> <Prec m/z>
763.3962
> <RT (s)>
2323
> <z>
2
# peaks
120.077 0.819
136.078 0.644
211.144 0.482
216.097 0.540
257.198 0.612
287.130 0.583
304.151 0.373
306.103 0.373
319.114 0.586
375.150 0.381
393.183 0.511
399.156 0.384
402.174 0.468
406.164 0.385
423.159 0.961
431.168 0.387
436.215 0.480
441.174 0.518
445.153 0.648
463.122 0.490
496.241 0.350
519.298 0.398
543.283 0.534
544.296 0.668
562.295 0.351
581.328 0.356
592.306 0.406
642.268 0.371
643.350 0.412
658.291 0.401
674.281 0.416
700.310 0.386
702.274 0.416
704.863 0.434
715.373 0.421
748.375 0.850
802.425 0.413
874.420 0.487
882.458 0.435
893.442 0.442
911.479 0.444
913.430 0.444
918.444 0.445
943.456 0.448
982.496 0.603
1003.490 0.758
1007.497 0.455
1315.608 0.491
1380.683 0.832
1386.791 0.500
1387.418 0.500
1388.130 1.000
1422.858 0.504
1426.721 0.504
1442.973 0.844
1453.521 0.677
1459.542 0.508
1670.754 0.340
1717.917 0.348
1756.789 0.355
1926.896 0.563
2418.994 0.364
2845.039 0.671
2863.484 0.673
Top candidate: LPFWAYSAAKSWV (confident, 99%)
PTMs: none
Mass error: +0.9 ppm
Explained intensity: 22%
Backbone bonds with an ion: 6 of 12
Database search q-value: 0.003
From protein: C-C chemokine receptor type 7 (CCR7, P32248)
Protein positions: 111-123
Organism: Homo sapiens
Precursor neutral mass: 1524.778 Da
Order taken from the database: L1-P2, F3-W4, S7-A9, K10-W12
Peak labels: 136.078 = Imm-Y | 211.144 = b2 | 393.183 = int(AYSA) | 519.298 = y4 | 544.296 = b4 | 643.350 = y6-H2O | 704.863 = b12²⁺ | 748.375 = y7 | 893.442 = y8-H2O | 911.479 = y8 | 918.444 = b8-H2O | 982.496 = y9 | 1007.497 = b9 | 1315.608 = y11

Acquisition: Taxon: Homo sapiens. Experimental condition: run type: fraction series; strain: IHW09093; material: HLA-homozygous B lymphoblastoid cells; medium: RPMI with 15% fetal bovine serum and sodium pyruvate; extract: HLA-DQ-bound peptides (SPVL3 antibody affinity eluate); fraction: RP-HPLC fraction 27. The samples were not digested with a protease. The instrument was TripleTOF 5600.